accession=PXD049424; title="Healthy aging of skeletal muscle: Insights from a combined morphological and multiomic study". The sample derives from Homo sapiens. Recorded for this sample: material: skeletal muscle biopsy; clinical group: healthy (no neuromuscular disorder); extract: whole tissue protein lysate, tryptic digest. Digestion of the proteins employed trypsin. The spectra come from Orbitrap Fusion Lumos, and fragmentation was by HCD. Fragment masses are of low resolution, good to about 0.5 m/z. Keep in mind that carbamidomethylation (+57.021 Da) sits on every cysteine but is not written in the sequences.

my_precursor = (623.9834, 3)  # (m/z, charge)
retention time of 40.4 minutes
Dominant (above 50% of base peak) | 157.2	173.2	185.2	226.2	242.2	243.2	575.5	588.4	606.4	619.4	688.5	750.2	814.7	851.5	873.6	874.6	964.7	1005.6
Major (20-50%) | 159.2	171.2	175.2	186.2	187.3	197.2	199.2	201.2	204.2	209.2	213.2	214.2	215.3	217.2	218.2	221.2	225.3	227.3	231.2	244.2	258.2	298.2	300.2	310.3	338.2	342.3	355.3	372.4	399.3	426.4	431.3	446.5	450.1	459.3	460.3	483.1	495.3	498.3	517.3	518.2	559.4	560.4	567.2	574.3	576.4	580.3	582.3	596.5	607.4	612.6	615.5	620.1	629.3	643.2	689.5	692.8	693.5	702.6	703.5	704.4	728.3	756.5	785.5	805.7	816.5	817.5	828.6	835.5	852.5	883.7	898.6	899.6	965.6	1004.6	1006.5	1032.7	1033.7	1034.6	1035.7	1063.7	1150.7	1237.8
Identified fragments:
204.2 y_2+
225.3 b_2-H2O+
243.2 b_2+
372.4 b_3+
426.4 y_7++
431.3 y_4+
483.1 y_8++
560.4 y_5+
619.4 y_11++
688.5 y_6+
689.5 y_6+ isotope
692.8 y_12++
750.2 y_13++
814.7 y_14++
851.5 y_7+
852.5 y_7+ isotope
964.7 y_8+
965.6 y_8+ isotope
1063.7 y_9+
1150.7 y_10+
1237.8 y_11+
Suggested sequence: NQENFSSVLYKENLGK, confident
Precursor error: +0.8 ppm
Share of listed intensity explained: 24%
Bond coverage: 12 of 15
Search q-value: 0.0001
Source protein: Nebulin (NEB, P20929)
Organism: Homo sapiens
Measured neutral mass: 1868.928 Da
Stretches of unproven order: N1-Q2, N13-L14, G15-K16